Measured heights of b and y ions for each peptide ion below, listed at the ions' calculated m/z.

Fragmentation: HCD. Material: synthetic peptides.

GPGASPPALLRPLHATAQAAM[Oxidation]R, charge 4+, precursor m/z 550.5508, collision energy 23
155.081 <17> (b2) / 212.103 <11> (b3) / 283.140 <28> (b4) / 370.172 <11> (b5) / 610.677 <100> (y17^3+) / 639.688 <94> (y18^3+) /
663.367 <11> (y19^3+) / 682.374 <67> (y20^3+) / 866.986 <11> (y16^2+)

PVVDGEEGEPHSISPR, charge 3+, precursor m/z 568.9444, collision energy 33
175.119 <12> (y1) / 197.128 <87> (b2) / 272.172 <11> (y2) / 296.197 <15> (b3) / 348.693 <19> (y6^2+) / 359.204 <34> (y3) /
397.219 <46> (y7^2+) / 411.224 <10> (b4) / 468.245 <3> (b5) / 472.288 <14> (y4) / 490.251 <12> (y9^2+) / 554.773 <11> (y10^2+) /
559.320 <53> (y5) / 597.288 <4> (b6) / 619.294 <4> (y11^2+) / 647.805 <32> (y12^2+) / 696.379 <11> (y6) / 705.318 <33> (y13^2+) /
726.330 <3> (b7) / 754.852 <45> (y14^2+) / 783.352 <4> (b8) / 793.432 <100> (y7) / 804.387 <11> (y15^2+) / 912.395 <4> (b9) /
922.474 <6> (y8) / 979.496 <23> (y9) / 1108.538 <9> (y10) / 1294.602 <6> (y12) / 1409.629 <5> (y13)

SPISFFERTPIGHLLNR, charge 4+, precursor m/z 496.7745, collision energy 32
175.119 <10> (y1) / 185.092 <29> (b2) / 289.162 <7> (y2) / 298.176 <8> (b3) / 326.698 <20> (y5^2+) / 355.209 <12> (y6^2+) /
385.208 <3> (b4) / 402.246 <40> (y3) / 460.277 <5> (y8^2+) / 484.941 <9> (y12^3+) / 510.801 <2> (y9^2+) / 515.330 <46> (y4) /
533.272 <2> (b9^2+) / 533.963 <26> (y13^3+) / 562.974 <100> (y14^3+) / 588.852 <6> (y10^2+) / 600.669 <30> (y15^3+) / 603.993 <3> (b16^3+) /
633.020 <6> (y16^3+) / 652.389 <7> (y5) / 653.373 <17> (y11^2+) / 709.410 <24> (y6) / 726.907 <53> (y12^2+) / 791.922 <3> (b14^2+) /
800.441 <32> (y13^2+) / 822.494 <4> (y7) / 843.957 <64> (y14^2+) / 900.499 <3> (y15^2+) / 919.547 <3> (y8)

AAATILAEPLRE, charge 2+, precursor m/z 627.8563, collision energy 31
143.081 <16> (b2) / 214.119 <14> (b3) / 304.162 <3> (y2) / 315.166 <27> (b4) / 414.235 <2> (y7^2+) / 428.250 <13> (b5) /
514.298 <44> (y4) / 541.334 <5> (b6) / 643.341 <33> (y5) / 714.378 <85> (y6) / 827.462 <100> (y7) / 940.546 <27> (y8) /
1041.594 <11> (y9) / 1112.631 <5> (y10)

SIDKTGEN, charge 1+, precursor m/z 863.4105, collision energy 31
201.123 <19> (b2) / 316.150 <21> (b3) / 420.173 <18> (y4) / 444.245 <46> (b4) / 545.293 <100> (b5) / 548.267 <53> (y5) /
602.314 <31> (b6) / 663.294 <64> (y6) / 731.357 <57> (b7)

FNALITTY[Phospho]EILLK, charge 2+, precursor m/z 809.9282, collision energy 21
147.113 <3> (y1) / 260.197 <7> (y2) / 262.119 <12> (b2) / 333.156 <28> (b3) / 373.281 <4> (y3) / 446.240 <33> (b4) /
559.324 <33> (b5) / 660.372 <3> (b6) / 679.373 <3> (y11^2+) / 858.437 <9> (y6) / 959.485 <13> (y7) / 1060.533 <100> (y8) /
1173.617 <58> (y9) / 1286.701 <9> (y10) / 1357.738 <12> (y11)

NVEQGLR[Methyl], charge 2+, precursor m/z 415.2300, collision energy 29
189.135 <14> (y1) / 214.119 <16> (b2) / 302.219 <1> (y2) / 343.161 <4> (b3) / 359.240 <15> (y3) / 487.299 <34> (y4) /
616.341 <100> (y5) / 715.410 <4> (y6)

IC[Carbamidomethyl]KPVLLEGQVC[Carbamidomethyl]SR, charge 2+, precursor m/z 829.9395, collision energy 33
175.119 <5> (y1) / 262.151 <1> (y2) / 274.122 <31> (b2) / 402.217 <3> (b3) / 422.182 <3> (y3) / 499.270 <1> (b4) /
521.250 <1> (y4) / 598.338 <2> (b5) / 629.335 <5> (y11^2+) / 649.309 <1> (y5) / 693.382 <19> (y12^2+) / 706.330 <18> (y6) /
711.422 <2> (b6) / 773.397 <4> (y13^2+) / 824.506 <1> (b7) / 835.373 <17> (y7) / 948.457 <19> (y8) / 953.549 <1> (b8) /
1061.541 <20> (y9) / 1160.609 <7> (y10) / 1257.662 <100> (y11) / 1385.757 <7> (y12)

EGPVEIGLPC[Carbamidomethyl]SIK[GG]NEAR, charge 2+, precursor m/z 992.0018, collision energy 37
175.119 <9> (y1) / 187.071 <4> (b2) / 246.156 <9> (y2) / 284.124 <5> (b3) / 383.193 <11> (b4) / 489.242 <6> (y4) /
512.235 <4> (b5) / 731.379 <7> (y5) / 931.496 <8> (y7) / 1091.526 <6> (y8) / 1188.579 <100> (y9) / 1301.663 <11> (y10) /
1358.684 <53> (y11) / 1471.769 <20> (y12) / 1600.811 <9> (y13)

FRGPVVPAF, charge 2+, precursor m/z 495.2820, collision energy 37
166.086 <36> (y1) / 237.123 <19> (y2) / 279.163 <2> (b5^2+) / 304.177 <13> (b2) / 328.698 <1> (b6^2+) / 334.176 <50> (y3) /
361.198 <4> (b3) / 377.224 <2> (b7^2+) / 433.245 <1> (y4) / 458.251 <2> (b4) / 557.319 <52> (b5) / 656.388 <100> (b6) /
753.441 <1> (b7) / 824.478 <10> (b8)

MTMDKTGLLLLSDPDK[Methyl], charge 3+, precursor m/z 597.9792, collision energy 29
161.128 <8> (y1) / 187.108 <1> (y3^2+) / 233.095 <17> (b2) / 344.679 <7> (y6^2+) / 373.208 <100> (y3) / 439.709 <2> (b8^2+) /
479.163 <2> (b4) / 488.235 <10> (y4) / 496.251 <8> (b9^2+) / 552.793 <5> (b10^2+) / 575.267 <76> (y5) / 607.258 <2> (b5) /
657.387 <8> (y12^2+) / 688.351 <82> (y6) / 714.901 <7> (y13^2+) / 780.421 <19> (y14^2+) / 801.435 <43> (y7) / 830.945 <24> (y15^2+) /
878.411 <30> (b8) / 914.519 <10> (y8) / 991.495 <48> (b9) / 1084.625 <6> (y10) / 1104.579 <19> (b10) / 1185.672 <8> (y11)

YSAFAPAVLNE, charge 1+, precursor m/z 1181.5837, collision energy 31
251.103 <7> (b2) / 262.103 <18> (y2) / 322.140 <13> (b3) / 375.187 <13> (y3) / 469.208 <13> (b4) / 474.256 <10> (y4) /
540.245 <17> (b5) / 637.298 <8> (b6) / 642.346 <100> (y6) / 708.335 <16> (b7) / 713.383 <15> (y7) / 807.404 <10> (b8)

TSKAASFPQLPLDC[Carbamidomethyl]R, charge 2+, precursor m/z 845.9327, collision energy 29
175.119 <16> (y1) / 317.182 <9> (b3) / 335.150 <48> (y2) / 388.219 <20> (b4) / 459.256 <16> (b5) / 546.288 <8> (b6) /
660.313 <32> (y5) / 693.357 <19> (b7) / 751.893 <18> (y13^2+) / 998.509 <100> (y8) / 1031.552 <13> (b10) / 1145.577 <18> (y9) /
1232.609 <37> (y10) / 1303.646 <27> (y11) / 1374.683 <19> (y12)